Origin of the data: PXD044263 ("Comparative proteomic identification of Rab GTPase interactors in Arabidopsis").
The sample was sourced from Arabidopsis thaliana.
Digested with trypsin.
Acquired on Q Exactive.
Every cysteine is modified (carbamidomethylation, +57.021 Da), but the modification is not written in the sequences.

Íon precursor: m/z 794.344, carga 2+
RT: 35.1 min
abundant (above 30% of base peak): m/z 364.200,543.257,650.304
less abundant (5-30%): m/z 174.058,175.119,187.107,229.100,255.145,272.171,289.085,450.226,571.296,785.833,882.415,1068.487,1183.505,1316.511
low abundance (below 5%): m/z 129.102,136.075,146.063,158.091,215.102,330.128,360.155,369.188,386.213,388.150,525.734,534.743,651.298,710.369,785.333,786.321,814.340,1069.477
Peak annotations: y1 +R at 175.12, y2 +P at 272.17, y3 +N at 386.21, y5 +GQ at 571.30, y8^2 +GDR at 450.23, y10^2 +GE at 543.26, y12^2 +VD at 650.30, b1 +[Acetyl]-M at 174.06, b2 +D at 289.09, b3 +V at 388.15, b12 at 1316.51, y1-NH3 at 158.09, y2-NH3 at 255.15, y3-NH3 at 369.19, y6-NH3 at 710.37, y8-NH3 at 882.42, y10-NH3 at 1068.49, y10-NH3^2 at 534.74, y11-NH3 at 1183.51, a1 at 146.06, a3 at 360.16, precursor-H2O^2 at 785.33, precursor-NH3^2 at 785.83, int. DV-CO at 187.11, int. DV at 215.10, int. DVD at 330.13
Hits:
1. [Acetyl]-MDVDGEGDRGQNPR (confidence 0.99)
Modifications: acetylation on the N-terminus | Chemical formula: C61H98N22O26S | Bonds covered: 9 of 13 | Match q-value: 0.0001 | From protein: Probable sphingolipid transporter spinster homolog 2 (At5g64500, Q9FLG8) | Observed mass: 1586.673 Da